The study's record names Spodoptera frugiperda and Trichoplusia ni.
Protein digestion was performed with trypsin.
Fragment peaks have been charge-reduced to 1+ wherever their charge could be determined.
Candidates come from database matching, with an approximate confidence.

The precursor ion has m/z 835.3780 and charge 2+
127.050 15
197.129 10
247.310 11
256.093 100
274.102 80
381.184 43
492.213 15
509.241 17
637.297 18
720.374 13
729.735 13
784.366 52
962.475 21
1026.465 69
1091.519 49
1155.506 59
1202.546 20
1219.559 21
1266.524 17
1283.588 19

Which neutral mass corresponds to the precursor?
The expression (m/z − 1.00728) × 2 evaluates to 1668.741 Da.

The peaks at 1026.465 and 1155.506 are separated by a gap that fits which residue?
The spacing of 129.041 matches glutamate (E), whose residue mass is 129.043.

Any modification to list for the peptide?
Yes. Modification(s): oxidation on M12.

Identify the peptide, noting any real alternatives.
GSEIQENQFQQM[Oxidation]SK
Assignment confidence: 99%
Could also be: none

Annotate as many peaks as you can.
| m/z | ion |
|---|---|
| 256.093 | b3-H2O |
| 274.102 | b3 |
| 1026.465 | y8 |
| 1155.506 | y9 |
| 784.366 | y6 |
| 1091.519 | y9-CH4SO |
| 381.184 | y3 |
| 962.475 | y8-CH4SO |
| 1283.588 | y10 |
| 637.297 | y5 |
| 509.241 | y4 |
| 1266.524 | y10-NH3 |
| 127.050 | b2-H2O |
| 492.213 | y4-NH3 |

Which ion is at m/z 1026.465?
The signal at m/z 1026.465 is annotated y8: the last 8 residues (NQFQQMSK), charge 1+.

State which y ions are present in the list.
y3, y4, y5, y6, y8, y9 and y10.

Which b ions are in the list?
b3.

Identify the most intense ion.
The ion b3-H2O accounts for m/z 256.093: the first 3 residues (GSE), charge 1+ after loss of water.